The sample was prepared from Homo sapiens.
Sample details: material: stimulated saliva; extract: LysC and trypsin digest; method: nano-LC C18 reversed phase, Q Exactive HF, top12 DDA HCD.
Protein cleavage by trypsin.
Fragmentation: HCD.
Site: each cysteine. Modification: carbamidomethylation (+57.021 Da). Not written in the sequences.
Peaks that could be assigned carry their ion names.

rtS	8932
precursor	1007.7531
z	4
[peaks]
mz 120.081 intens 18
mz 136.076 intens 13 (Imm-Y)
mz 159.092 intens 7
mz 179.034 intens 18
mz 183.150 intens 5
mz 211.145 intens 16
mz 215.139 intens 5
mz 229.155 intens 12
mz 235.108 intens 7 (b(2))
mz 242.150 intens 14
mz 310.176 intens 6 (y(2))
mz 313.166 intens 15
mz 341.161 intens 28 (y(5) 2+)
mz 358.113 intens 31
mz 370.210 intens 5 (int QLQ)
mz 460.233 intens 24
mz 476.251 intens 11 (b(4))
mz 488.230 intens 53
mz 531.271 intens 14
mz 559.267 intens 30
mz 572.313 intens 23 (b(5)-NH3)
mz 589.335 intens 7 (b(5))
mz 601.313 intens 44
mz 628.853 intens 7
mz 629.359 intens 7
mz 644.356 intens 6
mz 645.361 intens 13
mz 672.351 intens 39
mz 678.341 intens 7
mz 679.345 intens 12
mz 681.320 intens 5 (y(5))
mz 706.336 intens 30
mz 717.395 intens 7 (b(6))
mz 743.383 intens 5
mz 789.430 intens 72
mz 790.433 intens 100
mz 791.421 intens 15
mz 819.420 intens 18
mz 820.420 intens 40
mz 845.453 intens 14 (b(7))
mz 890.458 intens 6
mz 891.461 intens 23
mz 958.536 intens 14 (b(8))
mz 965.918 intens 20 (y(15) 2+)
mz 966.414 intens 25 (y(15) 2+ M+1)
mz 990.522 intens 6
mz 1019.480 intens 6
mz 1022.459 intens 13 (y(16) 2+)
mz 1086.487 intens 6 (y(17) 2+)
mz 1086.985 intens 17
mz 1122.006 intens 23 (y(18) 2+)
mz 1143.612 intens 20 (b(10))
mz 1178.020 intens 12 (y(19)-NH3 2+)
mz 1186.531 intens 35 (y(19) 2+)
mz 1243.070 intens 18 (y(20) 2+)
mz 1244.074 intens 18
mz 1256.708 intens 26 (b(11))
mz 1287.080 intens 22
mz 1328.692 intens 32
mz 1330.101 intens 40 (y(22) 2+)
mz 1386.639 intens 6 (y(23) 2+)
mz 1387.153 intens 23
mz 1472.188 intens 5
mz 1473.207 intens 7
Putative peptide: YALQLQQIQGLISSIEAQLSELRSEMECQNQEYK
Confidence: very high, 99%
Other candidates: -
PTMs: only the fixed ones | Calculated monoisotopic mass: 4026.9667 Da | Error: +4.1 ppm | Bond coverage: 17 of 33 | Protein's organism: Homo sapiens | Order taken from the database: Y1-A2, L3-Q4, Q9-G10, S20-Q29, N30-E32, Y33-K34